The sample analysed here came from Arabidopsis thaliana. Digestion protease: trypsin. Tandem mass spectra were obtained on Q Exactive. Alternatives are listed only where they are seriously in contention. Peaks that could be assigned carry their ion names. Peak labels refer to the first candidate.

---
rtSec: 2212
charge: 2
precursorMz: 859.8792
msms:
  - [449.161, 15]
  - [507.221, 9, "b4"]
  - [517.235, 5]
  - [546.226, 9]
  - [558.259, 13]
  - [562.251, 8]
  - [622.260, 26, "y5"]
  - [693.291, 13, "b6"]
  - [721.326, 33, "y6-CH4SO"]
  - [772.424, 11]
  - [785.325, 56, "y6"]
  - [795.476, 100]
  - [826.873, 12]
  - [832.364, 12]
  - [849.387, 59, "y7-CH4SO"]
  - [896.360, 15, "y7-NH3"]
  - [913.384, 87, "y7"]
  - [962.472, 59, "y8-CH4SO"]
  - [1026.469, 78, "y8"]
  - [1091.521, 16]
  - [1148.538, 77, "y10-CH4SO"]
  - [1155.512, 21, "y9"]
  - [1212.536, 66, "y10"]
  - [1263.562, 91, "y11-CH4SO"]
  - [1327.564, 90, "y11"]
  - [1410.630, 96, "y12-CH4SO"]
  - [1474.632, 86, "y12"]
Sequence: MLFDGEIQYNM(ox)DAR
Probability correct: 99%
Modifications: oxidation on M11
Chemical formula: C73H111N19O25S2
Monoisotopic mass: 1717.7440 Da
Explained intensity: 83%
Bond coverage: 8 of 13